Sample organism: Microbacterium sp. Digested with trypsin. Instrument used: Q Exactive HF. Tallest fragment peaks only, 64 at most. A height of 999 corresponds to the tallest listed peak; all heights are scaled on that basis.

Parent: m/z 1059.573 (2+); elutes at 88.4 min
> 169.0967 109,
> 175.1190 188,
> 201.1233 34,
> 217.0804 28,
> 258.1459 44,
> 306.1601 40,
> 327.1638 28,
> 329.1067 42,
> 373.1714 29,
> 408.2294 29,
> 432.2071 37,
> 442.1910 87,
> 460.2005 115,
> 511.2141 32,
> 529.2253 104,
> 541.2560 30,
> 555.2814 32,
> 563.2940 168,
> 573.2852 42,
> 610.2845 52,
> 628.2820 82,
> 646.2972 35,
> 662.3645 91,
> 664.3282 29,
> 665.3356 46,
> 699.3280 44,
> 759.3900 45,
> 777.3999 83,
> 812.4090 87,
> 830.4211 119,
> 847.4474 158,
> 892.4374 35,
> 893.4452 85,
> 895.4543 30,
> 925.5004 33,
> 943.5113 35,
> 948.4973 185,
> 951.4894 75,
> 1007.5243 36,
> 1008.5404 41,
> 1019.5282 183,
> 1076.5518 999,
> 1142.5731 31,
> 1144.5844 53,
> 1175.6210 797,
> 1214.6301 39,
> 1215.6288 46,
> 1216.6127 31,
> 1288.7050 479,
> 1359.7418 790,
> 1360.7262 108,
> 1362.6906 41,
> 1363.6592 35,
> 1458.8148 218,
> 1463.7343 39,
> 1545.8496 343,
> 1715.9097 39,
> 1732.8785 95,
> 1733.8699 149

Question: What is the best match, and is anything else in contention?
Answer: ISDSGLSVAIVGATGQVGTVMR
Confidence: good, 90%

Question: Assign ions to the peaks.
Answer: y11 = 1076.5518; y12 = 1175.6210; y14 = 1359.7418; y13 = 1288.7050; y16 = 1545.8496; y15 = 1458.8148; y1 = 175.1190; y9 = 948.4973; y10 = 1019.5282; y5 = 563.2940; y8 = 847.4474; b9 = 830.4211; b5 = 460.2005; y6 = 662.3645; b9-H2O = 812.4090; b5-H2O = 442.1910; b8 = 759.3900; int. SGL = 258.1459; b6 = 573.2852; y2 = 306.1601; a5 = 432.2071; b10 = 943.5113; b2 = 201.1233; b10-H2O = 925.5004; b6-H2O = 555.2814; int. DSGL = 373.1714

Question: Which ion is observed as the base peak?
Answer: What appears at m/z 1076.5518 is y11, namely the last 11 residues (GATGQVGTVMR), charge 1+.

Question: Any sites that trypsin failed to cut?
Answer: None.